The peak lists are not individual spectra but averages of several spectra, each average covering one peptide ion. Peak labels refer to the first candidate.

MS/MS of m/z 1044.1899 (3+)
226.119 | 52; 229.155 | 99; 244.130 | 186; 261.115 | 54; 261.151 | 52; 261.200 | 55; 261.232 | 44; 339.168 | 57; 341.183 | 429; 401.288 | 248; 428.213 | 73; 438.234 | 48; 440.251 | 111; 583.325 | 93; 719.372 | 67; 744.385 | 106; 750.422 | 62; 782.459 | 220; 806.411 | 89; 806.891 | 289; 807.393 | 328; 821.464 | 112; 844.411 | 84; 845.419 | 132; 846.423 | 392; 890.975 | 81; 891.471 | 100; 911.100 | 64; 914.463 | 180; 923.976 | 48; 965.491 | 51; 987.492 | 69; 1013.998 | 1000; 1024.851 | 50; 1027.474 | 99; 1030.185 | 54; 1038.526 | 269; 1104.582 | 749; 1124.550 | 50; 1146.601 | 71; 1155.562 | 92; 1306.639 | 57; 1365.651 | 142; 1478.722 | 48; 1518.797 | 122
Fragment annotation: 339.168 = b3, 401.288 = y3, 438.234 = b4, 750.422 = y6, 806.891 = b14^2, 807.393 = b14^2+i, 821.464 = y7, 923.976 = y17^2, 1013.998 = b18^2, 1038.526 = parent-17^3, 1104.582 = y10, 1306.639 = y12, 1365.651 = b25^2, 1478.722 = b27^2, 1518.797 = y14
Putative peptide: Q[Gln->pyro-Glu]LNVFEGERVERGDVISDGPEAPHDILR (prob. 0.90)
Mods: cyclisation to pyroglutamate on Q1
Backbone bonds with an ion: 10 of 27
Protein match: DNA-directed RNA polymerase subunit beta' (rpoC, P0A8T7)
Taxon: Escherichia coli
Order taken from the database: Q1-N3, F5-E11, R12-D14, V15-I16, S17-D18, G19-E21, P23-D25

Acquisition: Material from Escherichia coli was analysed. Fragmented by HCD.